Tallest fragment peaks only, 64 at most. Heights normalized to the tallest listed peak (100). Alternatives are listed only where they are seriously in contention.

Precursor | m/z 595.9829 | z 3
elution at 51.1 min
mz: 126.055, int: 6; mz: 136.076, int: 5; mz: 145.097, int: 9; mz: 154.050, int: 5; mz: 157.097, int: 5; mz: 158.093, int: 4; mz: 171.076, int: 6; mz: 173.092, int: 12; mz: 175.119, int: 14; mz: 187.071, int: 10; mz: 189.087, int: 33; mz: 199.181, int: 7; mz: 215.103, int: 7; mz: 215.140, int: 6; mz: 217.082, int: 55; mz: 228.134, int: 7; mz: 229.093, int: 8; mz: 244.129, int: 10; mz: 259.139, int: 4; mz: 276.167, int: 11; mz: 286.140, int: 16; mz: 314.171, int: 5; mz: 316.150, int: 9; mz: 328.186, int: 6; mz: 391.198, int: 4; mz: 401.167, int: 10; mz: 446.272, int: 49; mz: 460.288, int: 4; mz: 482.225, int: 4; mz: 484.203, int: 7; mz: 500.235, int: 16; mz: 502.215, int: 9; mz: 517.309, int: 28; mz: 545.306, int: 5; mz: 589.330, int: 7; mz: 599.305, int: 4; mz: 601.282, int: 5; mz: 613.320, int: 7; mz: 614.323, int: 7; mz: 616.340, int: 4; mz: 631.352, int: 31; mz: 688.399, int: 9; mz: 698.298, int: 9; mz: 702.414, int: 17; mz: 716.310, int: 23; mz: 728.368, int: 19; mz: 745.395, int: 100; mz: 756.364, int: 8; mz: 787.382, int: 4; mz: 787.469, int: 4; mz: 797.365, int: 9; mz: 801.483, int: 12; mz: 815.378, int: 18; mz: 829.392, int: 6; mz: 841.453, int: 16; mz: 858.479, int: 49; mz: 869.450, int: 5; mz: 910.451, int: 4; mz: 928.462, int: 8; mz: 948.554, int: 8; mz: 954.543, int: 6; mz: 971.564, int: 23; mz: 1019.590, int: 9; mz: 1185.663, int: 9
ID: SEVGEVDVLINNAGITR
Match confidence: 99%
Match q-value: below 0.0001
Source protein: Acetoacetyl-CoA reductase (phaB, P14697)
Protein's organism: Cupriavidus necator
Neutral mass: 1784.927 Da
Residues whose order the peaks leave open: S1-E2, G4-E5, G14-I15
What each peak is: {"y1": 175.12, "y2": 276.17, "y4": 446.27, "y5": 517.31, "y6": 631.35, "y7": 745.40, "y8": 858.48, "y9": 971.56, "y11": 1185.66, "b2": 217.08, "b3": 316.15, "b5": 502.22, "b6": 601.28, "b7": 716.31, "b8": 815.38, "b9": 928.46, "y1-17": 158.09, "y2-17": 259.14, "y6-17": 614.32, "y7-17": 728.37, "y8-17": 841.45, "y9-17": 954.54, "b5-18": 484.20, "b7-18": 698.30, "b8-18": 797.37, "b9-18": 910.45, "a2": 189.09, "a8": 787.38, "VG internal": 157.10, "GE internal": 187.07, "VD internal": 215.10, "IT internal": 215.14, "IN internal": 228.13, "NN internal": 229.09, "EVG internal": 286.14, "VDV internal": 314.17, "DVL internal": 328.19, "GEVD internal": 401.17}
Probable second peptide in the scan: TAAFVLELTAR, charge 2, m/z 596.34; its peaks: b2 173.09, b3 244.13, b4 391.20, y4 460.29, y5 589.33, y6 702.41, y7 801.48, y8 948.55, y9 1019.59

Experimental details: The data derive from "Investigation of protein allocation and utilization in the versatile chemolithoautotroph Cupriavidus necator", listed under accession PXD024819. Sample: Cupriavidus necator H16. Sample conditions: strain: H16 (DSM 428); genome: GCA_000009285.2; material: whole cells; setting: chemostat steady state; medium: minimal medium, ammonium limitation (fructose carbon source); dilution rate: 0.20 per hour. The sample was digested using trypsin. The fragmentation method was HCD, and the measurements were made on Q Exactive HF.